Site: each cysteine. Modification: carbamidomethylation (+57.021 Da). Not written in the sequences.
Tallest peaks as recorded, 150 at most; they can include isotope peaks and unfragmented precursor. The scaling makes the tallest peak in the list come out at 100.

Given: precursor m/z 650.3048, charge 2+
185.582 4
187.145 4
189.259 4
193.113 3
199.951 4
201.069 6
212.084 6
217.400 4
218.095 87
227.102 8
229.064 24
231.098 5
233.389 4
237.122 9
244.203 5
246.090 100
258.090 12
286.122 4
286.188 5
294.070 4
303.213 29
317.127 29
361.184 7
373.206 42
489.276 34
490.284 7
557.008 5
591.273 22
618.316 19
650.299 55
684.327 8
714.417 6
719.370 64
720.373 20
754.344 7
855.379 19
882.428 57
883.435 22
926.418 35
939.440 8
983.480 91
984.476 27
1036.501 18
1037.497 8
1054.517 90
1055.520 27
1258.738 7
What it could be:
#1 NMATYTEGERK, probability 0.99
Explained intensity: 77%
Cleavages seen: 7 of 10
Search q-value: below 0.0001
Precursor neutral mass: 1298.595 Da
Identified fragments:
m/z 246.090: b2
m/z 983.480: y8
m/z 1054.517: y9
m/z 218.095: a2
m/z 719.370: y6
m/z 882.428: y7
m/z 650.299: precursor++
m/z 489.276: y4
m/z 317.127: b3
m/z 303.213: y2
m/z 1055.520: y9 M+1
m/z 984.476: y8 M+1
m/z 229.064: b2-NH3
m/z 883.435: y7 M+1
m/z 720.373: y6 M+1
m/z 618.316: y5
m/z 1036.501: y9-H2O
m/z 1037.497: y9-H2O M+1
m/z 490.284: y4 M+1
m/z 231.098: internal TE
m/z 286.188: y2-NH3

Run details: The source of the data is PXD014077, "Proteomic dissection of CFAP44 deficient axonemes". The biological material was derived from Leishmania mexicana MHOM/GT/2001/U1103. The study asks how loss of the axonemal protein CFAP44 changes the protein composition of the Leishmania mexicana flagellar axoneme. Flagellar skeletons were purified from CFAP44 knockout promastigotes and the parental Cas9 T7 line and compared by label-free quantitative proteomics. Promastigotes extracted with 1% octylglucoside, then 1M NaCl; flagellar skeletons purified by sucrose gradient centrifugation; FASP tryptic digestion; LC-MS/MS on Q Exactive; label-free quantitation (SINQ). Sample details: strain: MHOM/GT/2001/U1103 Cas9 T7; material: flagellar skeletons (axonemes) of promastigotes; genotype: parental (Cas9 T7); extract: detergent- and salt-insoluble flagellar skeleton fraction. Proteolysis: trypsin. These are HCD spectra acquired on Q Exactive.